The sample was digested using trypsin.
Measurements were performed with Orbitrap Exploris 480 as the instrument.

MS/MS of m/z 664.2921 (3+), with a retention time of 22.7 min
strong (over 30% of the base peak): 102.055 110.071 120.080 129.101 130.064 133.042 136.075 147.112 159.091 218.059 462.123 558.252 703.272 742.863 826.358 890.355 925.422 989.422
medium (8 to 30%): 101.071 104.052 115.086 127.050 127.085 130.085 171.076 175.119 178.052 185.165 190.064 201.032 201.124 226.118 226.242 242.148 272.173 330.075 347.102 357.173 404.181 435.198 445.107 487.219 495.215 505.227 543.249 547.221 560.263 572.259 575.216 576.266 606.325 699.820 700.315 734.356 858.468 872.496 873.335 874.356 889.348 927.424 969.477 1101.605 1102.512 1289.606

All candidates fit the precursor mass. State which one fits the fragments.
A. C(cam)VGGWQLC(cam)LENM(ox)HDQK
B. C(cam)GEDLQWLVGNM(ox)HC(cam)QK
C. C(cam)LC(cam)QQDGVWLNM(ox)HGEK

The answer is C(cam)GEDLQWLVGNM(ox)HC(cam)QK, option B. Matched ions (b and y): 1 for A, 13 for B and 1 for C.

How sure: 99%
Explained peaks:
imm Q	101.071
imm E	102.055
imm M	104.052
imm H	110.071
y1-H2O	129.101
y1-NH3	130.085
a1	133.042
y1	147.112
imm W	159.091
a2	190.064
b2	218.059
LQ internal	242.148
b3	347.102
DLQ internal	357.173
y3	435.198
b4	462.123
y8++	495.215
y9-NH3++	543.249
y4	572.259
b5	575.216
y11-NH3++	700.315
b6	703.272
y7-CH4SO	826.358
y7-NH3	873.335
b7	889.348
y7	890.355
y8-CH4SO	925.422
y8	989.422
y9	1102.512